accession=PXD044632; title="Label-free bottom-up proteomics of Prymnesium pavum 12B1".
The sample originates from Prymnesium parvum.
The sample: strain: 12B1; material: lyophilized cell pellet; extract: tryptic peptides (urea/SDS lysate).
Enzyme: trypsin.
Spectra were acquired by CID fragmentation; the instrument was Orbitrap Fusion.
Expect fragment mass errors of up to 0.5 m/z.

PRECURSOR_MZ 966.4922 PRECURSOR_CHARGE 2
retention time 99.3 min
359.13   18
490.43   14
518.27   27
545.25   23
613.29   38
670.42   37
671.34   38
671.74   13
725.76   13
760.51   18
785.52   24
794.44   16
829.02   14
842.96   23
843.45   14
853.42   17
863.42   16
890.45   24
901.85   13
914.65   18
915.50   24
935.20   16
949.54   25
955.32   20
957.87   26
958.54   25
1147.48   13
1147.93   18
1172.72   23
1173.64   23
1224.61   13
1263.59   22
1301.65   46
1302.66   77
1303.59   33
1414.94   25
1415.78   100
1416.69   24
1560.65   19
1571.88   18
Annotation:
mz,ion
670.42,y6
785.52,y7
914.65,y8
1172.72,y10
1301.65,y11
1414.94,y12
518.27,b5
760.51,b7
1147.48,b10
613.29,b6-H2O
490.43,a5
957.87,precursor-H2O²⁺
Match: TM[Oxidation]LGVIEEEEDPSLLIK (probable)
Modified residues: oxidation on M2 | Precursor mass error: -5.7 ppm | Share of listed intensity explained: 31% | Cleavages seen: 6 of 16 | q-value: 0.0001 | Observed mass: 1930.970 Da